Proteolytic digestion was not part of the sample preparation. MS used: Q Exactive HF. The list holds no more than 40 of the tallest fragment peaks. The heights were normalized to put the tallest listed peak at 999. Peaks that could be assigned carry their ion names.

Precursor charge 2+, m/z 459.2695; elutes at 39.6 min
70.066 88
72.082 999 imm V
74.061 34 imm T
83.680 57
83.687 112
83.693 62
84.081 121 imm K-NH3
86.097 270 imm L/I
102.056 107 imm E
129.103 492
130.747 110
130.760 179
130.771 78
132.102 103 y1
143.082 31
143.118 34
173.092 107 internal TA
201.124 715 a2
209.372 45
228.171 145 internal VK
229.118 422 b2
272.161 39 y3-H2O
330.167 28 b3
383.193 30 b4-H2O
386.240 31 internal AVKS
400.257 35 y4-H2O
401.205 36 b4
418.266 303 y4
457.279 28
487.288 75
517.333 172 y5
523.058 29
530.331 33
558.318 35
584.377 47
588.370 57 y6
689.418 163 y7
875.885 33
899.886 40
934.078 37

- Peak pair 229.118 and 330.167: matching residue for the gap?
  The gap equals 101.049 and corresponds to threonine (T), which has a residue mass of 101.048.

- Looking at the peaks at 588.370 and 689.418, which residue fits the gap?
  Observed difference: 101.048. Matching residue: threonine (T). Residue mass: 101.048.

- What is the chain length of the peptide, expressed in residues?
  9 amino acid residues.

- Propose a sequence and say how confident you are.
  VETAVKSAL - firm, 99%

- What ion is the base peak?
  What appears at m/z 72.082 is imm V, namely the immonium ion of valine.